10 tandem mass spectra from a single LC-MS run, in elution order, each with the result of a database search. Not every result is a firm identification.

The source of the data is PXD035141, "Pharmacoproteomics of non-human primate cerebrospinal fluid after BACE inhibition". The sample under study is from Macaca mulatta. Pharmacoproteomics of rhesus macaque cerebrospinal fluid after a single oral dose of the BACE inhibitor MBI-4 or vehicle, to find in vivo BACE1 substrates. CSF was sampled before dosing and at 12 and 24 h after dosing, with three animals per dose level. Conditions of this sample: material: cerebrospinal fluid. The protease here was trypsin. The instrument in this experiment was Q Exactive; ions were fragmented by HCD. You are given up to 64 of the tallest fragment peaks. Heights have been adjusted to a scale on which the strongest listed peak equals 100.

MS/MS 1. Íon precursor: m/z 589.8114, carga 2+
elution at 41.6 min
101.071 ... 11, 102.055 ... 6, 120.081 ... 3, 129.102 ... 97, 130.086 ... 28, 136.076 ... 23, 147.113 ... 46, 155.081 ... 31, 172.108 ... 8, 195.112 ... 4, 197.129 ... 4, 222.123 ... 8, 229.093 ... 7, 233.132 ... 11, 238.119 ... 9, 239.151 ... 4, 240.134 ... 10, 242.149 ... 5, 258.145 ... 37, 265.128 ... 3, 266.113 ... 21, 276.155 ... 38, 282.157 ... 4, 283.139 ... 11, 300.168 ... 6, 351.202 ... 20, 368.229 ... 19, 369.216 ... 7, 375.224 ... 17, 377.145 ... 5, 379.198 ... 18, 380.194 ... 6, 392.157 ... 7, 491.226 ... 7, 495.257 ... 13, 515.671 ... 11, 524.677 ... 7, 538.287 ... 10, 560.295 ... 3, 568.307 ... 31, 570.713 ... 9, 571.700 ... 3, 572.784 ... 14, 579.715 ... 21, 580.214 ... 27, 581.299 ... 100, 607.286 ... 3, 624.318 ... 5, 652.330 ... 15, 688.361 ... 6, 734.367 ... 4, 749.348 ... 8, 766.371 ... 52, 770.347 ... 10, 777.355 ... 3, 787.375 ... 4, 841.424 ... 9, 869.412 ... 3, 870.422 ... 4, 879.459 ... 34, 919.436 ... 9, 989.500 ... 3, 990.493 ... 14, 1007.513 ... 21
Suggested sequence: (carb)-KQINNYVEK - probable, 90%
Theoretical neutral mass: 1177.6091 Da
Bond coverage: 8 of 8
Residues whose order the peaks leave open: none
Fragment assignments: parent-NH3++ 581.299 | y1-H2O 129.102 | y6 766.371 | y1 147.113 | y2 276.155 | y2-H2O 258.145 | y7 879.459 | y1-NH3 130.086 | imm. Y 136.076 | y8 1007.513 | y3 375.224 | y5 652.330 | y8-NH3 990.493 | y8-H2O++ 495.257 | b2-NH3 283.139 | imm. Q 101.071 | y4 538.287 | y6-NH3 749.348 | b1 172.108 | int NNYV 491.226 | int NNY 392.157 | int NN 229.093 | b2 300.168 | imm. E 102.055 | int QI 242.149 | b2-H2O 282.157 | b6-NH3 787.375 | y8-H2O 989.500

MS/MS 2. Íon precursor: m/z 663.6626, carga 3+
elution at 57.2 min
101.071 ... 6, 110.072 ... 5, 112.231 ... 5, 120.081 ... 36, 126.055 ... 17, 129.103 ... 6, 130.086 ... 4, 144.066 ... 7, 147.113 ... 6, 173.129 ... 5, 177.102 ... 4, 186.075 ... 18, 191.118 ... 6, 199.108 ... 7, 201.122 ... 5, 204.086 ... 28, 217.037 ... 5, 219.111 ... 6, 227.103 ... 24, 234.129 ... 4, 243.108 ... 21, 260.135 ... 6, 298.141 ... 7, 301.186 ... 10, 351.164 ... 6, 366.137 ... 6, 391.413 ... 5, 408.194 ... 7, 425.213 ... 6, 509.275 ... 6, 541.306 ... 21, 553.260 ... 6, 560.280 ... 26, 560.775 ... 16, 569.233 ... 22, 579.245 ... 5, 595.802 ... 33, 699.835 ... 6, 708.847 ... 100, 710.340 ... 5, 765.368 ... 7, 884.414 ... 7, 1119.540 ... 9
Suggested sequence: GAGGQSIPEAPTGDHAPAPTR as its M+2 isotope - probable, 90%
Theoretical neutral mass: 1985.9555 Da
Bond coverage: 5 of 20
Residues whose order the peaks leave open: G1-G4, Q5-I7, P8-E9, P11-A16, P17-R21
Fragment assignments: y14++ 708.847 | y12++ 595.802 | y11++ 560.280 | int PE 227.103 | y5 541.306 | b4 243.108 | y11 1119.540 | int PEA 298.141 | int PT 199.108 | int PEAPTG 553.260 | y14-H2O++ 699.835 | a2 101.071 | int SI-CO 173.129 | imm. H 110.072 | int SI 201.122

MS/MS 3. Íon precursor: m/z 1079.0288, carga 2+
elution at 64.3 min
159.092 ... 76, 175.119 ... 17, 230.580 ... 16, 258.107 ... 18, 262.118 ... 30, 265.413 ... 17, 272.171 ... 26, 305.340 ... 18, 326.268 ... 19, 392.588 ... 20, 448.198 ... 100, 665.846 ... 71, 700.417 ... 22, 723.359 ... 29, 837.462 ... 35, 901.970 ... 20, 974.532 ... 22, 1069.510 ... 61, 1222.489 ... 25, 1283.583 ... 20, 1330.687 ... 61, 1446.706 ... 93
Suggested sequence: FNWYVN(deam)GAEVHHAQTKPR as its M+2 isotope - probable, 90%
Theoretical neutral mass: 2154.0395 Da
Bond coverage: 9 of 17
Residues whose order the peaks leave open: F1-N2, Y4-V5, G7-V10, A13-K16
Fragment assignments: b3 448.198 | imm. W 159.092 | y12++ 665.846 | parent-NH3++ 1069.510 | y12 1330.687 | y7 837.462 | b2 262.118 | y13++ 723.359 | y2 272.171 | y6 700.417 | y8 974.532 | int GAE 258.107 | y1 175.119

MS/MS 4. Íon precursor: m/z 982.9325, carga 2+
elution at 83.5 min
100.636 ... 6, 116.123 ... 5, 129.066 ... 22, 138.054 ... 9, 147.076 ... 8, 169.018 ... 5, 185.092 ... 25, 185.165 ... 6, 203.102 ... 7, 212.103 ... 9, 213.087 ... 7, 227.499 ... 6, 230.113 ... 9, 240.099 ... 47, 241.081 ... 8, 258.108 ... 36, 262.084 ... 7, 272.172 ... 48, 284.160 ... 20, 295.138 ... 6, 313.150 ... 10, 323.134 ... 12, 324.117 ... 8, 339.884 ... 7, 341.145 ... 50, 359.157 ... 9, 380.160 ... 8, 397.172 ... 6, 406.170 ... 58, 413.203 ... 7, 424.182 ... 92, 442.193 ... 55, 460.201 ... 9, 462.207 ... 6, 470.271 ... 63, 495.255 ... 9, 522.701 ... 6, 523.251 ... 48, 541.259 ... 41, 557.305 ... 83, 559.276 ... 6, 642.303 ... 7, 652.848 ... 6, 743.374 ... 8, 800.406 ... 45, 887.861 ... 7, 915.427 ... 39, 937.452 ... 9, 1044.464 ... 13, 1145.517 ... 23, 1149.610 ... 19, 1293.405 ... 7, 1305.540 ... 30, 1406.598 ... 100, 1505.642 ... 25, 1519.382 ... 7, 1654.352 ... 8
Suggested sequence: EQTTVTC(cam)TEN(deam)GWSPTPR - confident, 99%
Theoretical neutral mass: 1963.8582 Da
Bond coverage: 13 of 16
Residues whose order the peaks leave open: E1-Q2, P14-T15, P16-R17
Fragment assignments: y12 1406.598 | y5 557.305 | y4 470.271 | b4-H2O 442.193 | b3-H2O 341.145 | y2 272.172 | b2-H2O 240.099 | y7 800.406 | b5-H2O 541.259 | y8 915.427 | b2 258.108 | y11 1305.540 | int SP 185.092 | y13 1505.642 | y10 1145.517 | y9 1044.464 | b4 460.201 | a2 230.113 | b3 359.157 | b2-NH3 241.081 | y6 743.374 | int TT 203.102 | b6-H2O 642.303 | int TC(cam) 262.084 | b5 559.276

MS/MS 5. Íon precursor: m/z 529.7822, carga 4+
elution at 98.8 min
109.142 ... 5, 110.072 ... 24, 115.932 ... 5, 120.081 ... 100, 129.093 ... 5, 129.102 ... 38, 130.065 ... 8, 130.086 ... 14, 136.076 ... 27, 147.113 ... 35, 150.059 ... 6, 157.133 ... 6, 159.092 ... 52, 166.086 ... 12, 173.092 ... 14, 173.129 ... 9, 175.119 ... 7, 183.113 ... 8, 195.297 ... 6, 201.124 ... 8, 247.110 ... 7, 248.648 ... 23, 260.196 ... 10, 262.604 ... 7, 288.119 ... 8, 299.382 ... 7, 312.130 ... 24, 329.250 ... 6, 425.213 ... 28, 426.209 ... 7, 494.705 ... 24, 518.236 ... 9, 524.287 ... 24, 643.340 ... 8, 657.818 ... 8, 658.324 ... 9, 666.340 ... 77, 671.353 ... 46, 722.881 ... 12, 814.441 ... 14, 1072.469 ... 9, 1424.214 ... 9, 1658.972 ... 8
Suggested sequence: SSHLVFINTREEQQWIK as its M+1 isotope - probable, 90%
Theoretical neutral mass: 2114.0909 Da
Bond coverage: 7 of 16
Residues whose order the peaks leave open: S1-H3, N8-W15
Fragment assignments: imm. F 120.081 | y10++ 666.340 | imm. W 159.092 | b6 671.353 | y1-H2O 129.102 | y1 147.113 | b4 425.213 | imm. H 110.072 | b5 524.287 | b3 312.130 | y1-NH3 130.086 | y11++ 722.881 | y2 260.196 | y10-NH3++ M+1 658.324 | y10-NH3++ 657.818

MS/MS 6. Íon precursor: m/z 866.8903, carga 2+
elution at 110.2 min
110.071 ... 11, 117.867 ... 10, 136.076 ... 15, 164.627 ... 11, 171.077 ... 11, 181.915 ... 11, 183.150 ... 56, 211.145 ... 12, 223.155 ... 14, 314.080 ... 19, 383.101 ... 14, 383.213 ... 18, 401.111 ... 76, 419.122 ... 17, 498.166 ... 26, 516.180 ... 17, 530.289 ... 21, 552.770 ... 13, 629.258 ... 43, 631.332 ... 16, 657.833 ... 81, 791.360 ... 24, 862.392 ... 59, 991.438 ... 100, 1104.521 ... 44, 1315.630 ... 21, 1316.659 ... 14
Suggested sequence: C(pyrocam)STSPLLEAC(cam)TFHRA - likely, 70%; none of these - unlikely, 30%
Fragment assignments: y8 991.438 | y11++ 657.833 | b4-H2O 401.111 | y7 862.392 | int PL-CO 183.150 | y9 1104.521 | b6 629.258 | b5-H2O 498.166 | y6 791.360 | y4 530.289 | b3-H2O 314.080 | y3 383.213 | b5 516.180 | b4 419.122 | y5 631.332 | y9++ 552.770 | int PL 211.145 | imm. H 110.071

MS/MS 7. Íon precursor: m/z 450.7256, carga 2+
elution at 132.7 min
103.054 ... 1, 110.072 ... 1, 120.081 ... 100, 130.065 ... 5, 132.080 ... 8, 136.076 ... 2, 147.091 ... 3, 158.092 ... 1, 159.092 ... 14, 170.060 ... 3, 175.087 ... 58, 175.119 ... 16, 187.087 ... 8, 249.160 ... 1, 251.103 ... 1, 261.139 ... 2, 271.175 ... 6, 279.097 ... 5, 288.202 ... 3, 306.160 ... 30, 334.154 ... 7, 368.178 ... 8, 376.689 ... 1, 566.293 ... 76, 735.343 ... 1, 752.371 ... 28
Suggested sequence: none found

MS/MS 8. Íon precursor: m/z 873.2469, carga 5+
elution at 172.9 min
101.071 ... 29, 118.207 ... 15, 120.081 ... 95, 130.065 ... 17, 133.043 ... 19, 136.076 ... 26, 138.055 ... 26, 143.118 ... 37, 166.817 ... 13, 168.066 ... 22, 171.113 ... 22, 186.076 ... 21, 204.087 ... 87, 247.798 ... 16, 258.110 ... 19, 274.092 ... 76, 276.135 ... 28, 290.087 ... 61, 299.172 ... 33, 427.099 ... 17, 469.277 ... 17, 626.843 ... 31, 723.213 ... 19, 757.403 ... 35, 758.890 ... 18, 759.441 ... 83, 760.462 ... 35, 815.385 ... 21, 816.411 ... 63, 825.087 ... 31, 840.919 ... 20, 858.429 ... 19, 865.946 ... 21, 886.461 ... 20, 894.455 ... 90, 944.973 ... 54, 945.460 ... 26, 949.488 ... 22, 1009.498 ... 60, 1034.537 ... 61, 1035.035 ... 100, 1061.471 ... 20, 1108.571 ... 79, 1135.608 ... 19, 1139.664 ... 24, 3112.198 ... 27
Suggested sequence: GLQVALEEFHKHPPVQWAFQETGVDSAVDTHFPAGIFVR as its M+2 isotope - probable, 85%; none of these - unlikely, 15%
Theoretical neutral mass: 4359.1865 Da
Bond coverage: 12 of 38
Residues whose order the peaks leave open: G1-L2, V4-A5, L6-K11, H12-A18, F19-Q20, S26-F32, P33-R39
Fragment assignments: b18++ M+1 1035.035 | imm. F 120.081 | y17++ 894.455 | y7 759.441 | y15++ 816.411 | b18++ 1034.537 | y19++ 1009.498 | y18++ 944.973 | a2 143.118 | b3 299.172 | b11++ 626.843 | imm. Q 101.071 | int FQ 276.135 | b2 171.113 | y16++ 865.946 | b22+++ 858.429 | y14++ 758.890 | b5 469.277

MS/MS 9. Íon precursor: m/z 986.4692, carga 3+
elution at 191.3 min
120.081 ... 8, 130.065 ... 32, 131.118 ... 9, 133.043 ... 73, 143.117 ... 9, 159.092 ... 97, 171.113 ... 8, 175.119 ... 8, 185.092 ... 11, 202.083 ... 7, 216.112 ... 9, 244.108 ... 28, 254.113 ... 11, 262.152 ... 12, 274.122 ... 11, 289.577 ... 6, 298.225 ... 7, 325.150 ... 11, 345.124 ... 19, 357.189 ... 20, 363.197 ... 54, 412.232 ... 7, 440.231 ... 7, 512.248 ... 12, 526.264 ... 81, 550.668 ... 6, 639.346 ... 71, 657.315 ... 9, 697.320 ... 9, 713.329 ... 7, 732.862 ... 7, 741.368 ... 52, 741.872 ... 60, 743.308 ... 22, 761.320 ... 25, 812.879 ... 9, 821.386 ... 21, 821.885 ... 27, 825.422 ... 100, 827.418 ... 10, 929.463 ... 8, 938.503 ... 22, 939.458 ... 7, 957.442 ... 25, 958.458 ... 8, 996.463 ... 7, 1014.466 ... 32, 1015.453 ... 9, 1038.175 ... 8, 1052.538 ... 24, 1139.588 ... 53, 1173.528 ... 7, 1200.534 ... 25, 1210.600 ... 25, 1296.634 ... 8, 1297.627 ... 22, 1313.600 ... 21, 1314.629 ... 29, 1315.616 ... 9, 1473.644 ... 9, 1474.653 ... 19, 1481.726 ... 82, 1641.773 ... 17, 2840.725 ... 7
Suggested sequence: GLGSSGAC(cam)APVGWLC(cam)PSSASNLWLYTSR as its M+3 isotope - confident, 99%
Theoretical neutral mass: 2953.3851 Da
Bond coverage: 17 of 27
Residues whose order the peaks leave open: G1-L2, G3-A9, P10-V11, P16-S18
Fragment assignments: y6 825.422 | imm. W 159.092 | y13 1481.726 | y4 526.264 | imm. C(cam) 133.043 | y5 639.346 | y13++ M+1 741.872 | y3 363.197 | y9 1139.588 | y13++ 741.368 | b12 1014.466 | int GW 244.108 | y14++ M+1 821.885 | b11 957.442 | y10 1210.600 | b9 761.320 | b13 1200.534 | y8 1052.538 | b9-H2O 743.308 | y7 938.503 | y14++ 821.386 | int GWL 357.189 | int C(cam)PS 345.124 | b15 M+1 1474.653 | y14 1641.773 | y2 262.152 | b7-H2O 512.248 | int LC(cam) 274.122 | int PS 185.092 | b15 1473.644 | a2 143.117 | y14-NH3++ 812.879 | int GW-CO 216.112 | y1 175.119 | b2 171.113 | int SN 202.083 | y13-NH3++ 732.862 | b12-H2O 996.463

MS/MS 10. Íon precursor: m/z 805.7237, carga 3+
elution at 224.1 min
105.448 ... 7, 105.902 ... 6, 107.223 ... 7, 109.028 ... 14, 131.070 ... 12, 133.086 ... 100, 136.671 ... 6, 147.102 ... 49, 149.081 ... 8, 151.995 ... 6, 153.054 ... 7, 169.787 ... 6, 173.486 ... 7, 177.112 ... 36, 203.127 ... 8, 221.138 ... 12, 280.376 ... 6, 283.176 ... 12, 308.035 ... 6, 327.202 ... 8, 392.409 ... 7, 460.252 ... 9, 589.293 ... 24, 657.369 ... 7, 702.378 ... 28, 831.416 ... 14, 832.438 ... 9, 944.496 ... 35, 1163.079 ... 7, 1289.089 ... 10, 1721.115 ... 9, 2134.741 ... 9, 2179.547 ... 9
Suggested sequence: DTMADGPWDSPALILELEDAVR as its M+1 isotope - possible, 60%; none of these - possible, 40%
Fragment assignments: y8 944.496 | y6 702.378 | y5 589.293 | y7 831.416 | y4 460.252